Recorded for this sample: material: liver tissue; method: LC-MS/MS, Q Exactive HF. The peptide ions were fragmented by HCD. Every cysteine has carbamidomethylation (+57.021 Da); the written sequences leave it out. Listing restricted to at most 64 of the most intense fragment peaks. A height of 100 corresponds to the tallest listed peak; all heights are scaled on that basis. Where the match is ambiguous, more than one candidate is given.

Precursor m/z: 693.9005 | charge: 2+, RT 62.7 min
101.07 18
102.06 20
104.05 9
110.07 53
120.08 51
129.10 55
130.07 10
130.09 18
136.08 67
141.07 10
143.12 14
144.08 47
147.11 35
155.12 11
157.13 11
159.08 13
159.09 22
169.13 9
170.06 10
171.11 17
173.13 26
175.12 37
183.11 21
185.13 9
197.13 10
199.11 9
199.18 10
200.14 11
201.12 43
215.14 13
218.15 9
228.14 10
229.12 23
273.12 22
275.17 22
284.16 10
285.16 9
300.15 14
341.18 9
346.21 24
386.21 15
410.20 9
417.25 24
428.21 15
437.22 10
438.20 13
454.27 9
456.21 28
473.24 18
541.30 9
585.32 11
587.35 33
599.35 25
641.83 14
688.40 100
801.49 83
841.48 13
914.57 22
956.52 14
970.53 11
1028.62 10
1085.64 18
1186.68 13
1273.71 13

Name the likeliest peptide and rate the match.
  ISTGNLITGLAAGAK (99%)

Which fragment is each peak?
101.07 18 ?
102.06 20 ?
104.05 9 ?
110.07 53 ?
120.08 51 ?
129.10 55 y1-H2O
130.07 10 ?
130.09 18 y1-NH3
136.08 67 ?
141.07 10 TG-H2O internal
143.12 14 GL-CO internal
144.08 47 ?
147.11 35 y1
155.12 11 ?
157.13 11 LA-CO internal
159.08 13 TG internal
159.09 22 ?
169.13 9 ?
170.06 10 ?
171.11 17 GL internal
173.13 26 a2
175.12 37 ?
183.11 21 b2-H2O
185.13 9 LA internal
197.13 10 IT-H2O internal
199.11 9 ?
199.18 10 ?
200.14 11 y2-H2O
201.12 43 b2
215.14 13 IT internal
218.15 9 y2
228.14 10 NL internal
229.12 23 ?
273.12 22 TGN internal
275.17 22 y3
284.16 10 b3-H2O
285.16 9 GNL internal
300.15 14 ?
341.18 9 b4-H2O
346.21 24 y4
386.21 15 TGNL internal
410.20 9 ?
417.25 24 y5
428.21 15 ?
437.22 10 ?
438.20 13 ?
454.27 9 ?
456.21 28 b5-NH3
473.24 18 b5
541.30 9 ?
585.32 11 ?
587.35 33 y7
599.35 25 ?
641.83 14 ?
688.40 100 y8
801.49 83 y9
841.48 13 ?
914.57 22 y10
956.52 14 ?
970.53 11 ?
1028.62 10 y11
1085.64 18 y12
1186.68 13 y13
1273.71 13 y14

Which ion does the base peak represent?
Ion y8 is the peak at m/z 688.40: the last 8 residues (TGLAAGAK), charge 1+.

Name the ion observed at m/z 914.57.
That's y10 at m/z 914.57, in other words the last 10 residues (LITGLAAGAK), charge 1+.

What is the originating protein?
Carbamoyl-phosphate synthase [ammonia], mitochondrial (CPS1, P31327), residues 293 to 307.